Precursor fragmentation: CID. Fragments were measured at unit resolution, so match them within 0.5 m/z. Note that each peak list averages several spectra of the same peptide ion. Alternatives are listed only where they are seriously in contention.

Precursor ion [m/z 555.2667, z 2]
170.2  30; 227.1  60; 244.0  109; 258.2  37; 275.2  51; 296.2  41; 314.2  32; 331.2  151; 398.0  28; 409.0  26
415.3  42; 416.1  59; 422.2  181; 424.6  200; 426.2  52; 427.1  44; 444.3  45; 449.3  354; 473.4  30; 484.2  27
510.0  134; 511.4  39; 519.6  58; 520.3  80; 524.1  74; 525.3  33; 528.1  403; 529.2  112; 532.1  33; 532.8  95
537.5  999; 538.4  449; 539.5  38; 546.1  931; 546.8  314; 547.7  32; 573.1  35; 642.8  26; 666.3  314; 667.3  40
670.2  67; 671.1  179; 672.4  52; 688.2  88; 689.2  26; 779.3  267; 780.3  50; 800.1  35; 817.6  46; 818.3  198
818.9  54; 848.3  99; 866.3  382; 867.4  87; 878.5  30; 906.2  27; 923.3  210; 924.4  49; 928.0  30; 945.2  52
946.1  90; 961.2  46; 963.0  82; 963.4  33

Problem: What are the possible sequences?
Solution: WGSLEDFQK (prob. 0.99)

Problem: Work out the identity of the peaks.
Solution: 275.2: y2, 422.2: y3, 537.5: y4, 666.3: y5, 779.3: y6, 866.3: y7, 923.3: y8, 244.0: b2, 331.2: b3, 444.3: b4, 573.1: b5, 688.2: b6, 963.4: b8, 520.3: y4-17, 848.3: y7-18, 424.6: y7-18^2+, 426.2: b4-18, 670.2: b6-18, 945.2: b8-18, 416.1: a4, 546.1: parent-18^2+, 538.4: y4 isotope, 667.3: y5 isotope, 689.2: b6 isotope, 780.3: y6 isotope, 867.4: y7 isotope, 924.4: y8 isotope